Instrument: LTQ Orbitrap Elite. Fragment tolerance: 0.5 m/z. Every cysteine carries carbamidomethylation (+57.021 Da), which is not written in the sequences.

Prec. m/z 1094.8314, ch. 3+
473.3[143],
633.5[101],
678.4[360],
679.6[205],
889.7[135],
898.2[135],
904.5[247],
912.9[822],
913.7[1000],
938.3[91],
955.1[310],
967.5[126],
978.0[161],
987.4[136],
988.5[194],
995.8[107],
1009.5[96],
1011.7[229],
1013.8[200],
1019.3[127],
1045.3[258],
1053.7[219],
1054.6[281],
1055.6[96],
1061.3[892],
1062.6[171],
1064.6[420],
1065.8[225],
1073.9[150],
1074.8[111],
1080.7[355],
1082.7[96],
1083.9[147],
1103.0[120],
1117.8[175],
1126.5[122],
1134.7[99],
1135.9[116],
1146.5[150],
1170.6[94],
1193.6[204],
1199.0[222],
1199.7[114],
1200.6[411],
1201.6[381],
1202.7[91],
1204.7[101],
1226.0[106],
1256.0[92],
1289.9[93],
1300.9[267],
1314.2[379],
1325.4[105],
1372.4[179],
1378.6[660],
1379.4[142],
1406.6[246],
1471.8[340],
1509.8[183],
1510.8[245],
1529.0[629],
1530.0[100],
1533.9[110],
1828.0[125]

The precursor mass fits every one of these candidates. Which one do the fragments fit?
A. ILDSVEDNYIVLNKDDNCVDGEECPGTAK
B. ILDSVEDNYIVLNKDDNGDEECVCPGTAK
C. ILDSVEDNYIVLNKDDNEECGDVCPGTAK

C - ILDSVEDNYIVLNKDDNEECGDVCPGTAK.

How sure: 99%
Ion assignments: 473.3 -> y5; 633.5 -> y6; 898.2 -> y16 2+; 904.5 -> y9; 955.1 -> y17 2+; 1011.7 -> y18 2+; 1061.3 -> y19 2+; 1064.6 -> y10; 1117.8 -> y20 2+; 1134.7 -> a10; 1193.6 -> y11; 1199.0 -> y21 2+; 1256.0 -> y22 2+; 1378.6 -> y24 2+; 1529.0 -> y27 2+